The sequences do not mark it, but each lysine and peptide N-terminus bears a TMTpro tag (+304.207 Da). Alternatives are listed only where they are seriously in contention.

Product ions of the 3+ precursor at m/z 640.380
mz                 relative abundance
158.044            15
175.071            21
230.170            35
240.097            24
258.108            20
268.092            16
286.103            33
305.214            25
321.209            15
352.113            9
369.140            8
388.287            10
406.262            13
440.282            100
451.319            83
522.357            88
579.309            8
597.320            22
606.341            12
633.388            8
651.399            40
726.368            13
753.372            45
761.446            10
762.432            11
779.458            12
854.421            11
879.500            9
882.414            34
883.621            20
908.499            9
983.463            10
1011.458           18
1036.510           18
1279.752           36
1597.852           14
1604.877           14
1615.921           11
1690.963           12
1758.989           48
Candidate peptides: {"TAESVEDKK": "secure"}
Explained intensity: 18%
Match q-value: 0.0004
Taxon: Mus musculus
Fragment annotation:
- cleaved tag, 305.214
- b_1, 406.262
- y_1, 451.319
- b_3, 606.341
- y_2, 883.621
- b_7, 1036.510

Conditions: Taxonomy: Mus musculus. The sample: strain: C57BL/6J; genotype: wild type; mixed in run: ages 6, 15, 24 and 30 months. The digestion used trypsin. Mass spectrometer used: Orbitrap Fusion Lumos.